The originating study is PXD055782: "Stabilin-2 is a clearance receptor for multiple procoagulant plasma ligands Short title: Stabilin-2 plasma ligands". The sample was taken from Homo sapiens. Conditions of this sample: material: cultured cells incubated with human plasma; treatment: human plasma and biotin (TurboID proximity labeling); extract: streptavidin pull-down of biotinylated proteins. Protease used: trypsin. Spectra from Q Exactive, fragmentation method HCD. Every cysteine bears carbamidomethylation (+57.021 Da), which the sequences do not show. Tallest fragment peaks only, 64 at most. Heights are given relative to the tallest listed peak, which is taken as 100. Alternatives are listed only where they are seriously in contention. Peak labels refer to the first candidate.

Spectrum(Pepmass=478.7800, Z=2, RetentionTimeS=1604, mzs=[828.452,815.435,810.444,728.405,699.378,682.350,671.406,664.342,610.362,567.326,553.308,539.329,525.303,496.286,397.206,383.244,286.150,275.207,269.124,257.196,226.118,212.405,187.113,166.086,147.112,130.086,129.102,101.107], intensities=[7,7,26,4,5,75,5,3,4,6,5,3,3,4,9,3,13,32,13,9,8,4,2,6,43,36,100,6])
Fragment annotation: 147.112 = y(1) +K; 275.207 = y(2) +K; 671.406 = y(6); 286.150 = b(2) +ER; 496.286 = b(4) +PL; 567.326 = b(5) +A; 682.350 = b(6) +D; 810.444 = b(7) +K; 129.102 = y(1)-H2O; 130.086 = y(1)-NH3; 257.196 = y(2)-H2O; 269.124 = b(2)-NH3; 664.342 = b(6)-H2O; 539.329 = a(5); 397.206 = internal PLAD; 525.303 = internal PLADK; 101.107 = Imm-K
Sequence: ERPLADKK
ID confidence: very strong, 98%
Modified residues: none; Formula: C41H73N13O13; Theoretical neutral mass: 955.5451 Da; Error: +0.4 ppm; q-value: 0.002; Source protein: Transport and Golgi organization protein 1 homolog (MIA3, Q5JRA6); Residues: 813-820; Protein's organism: Homo sapiens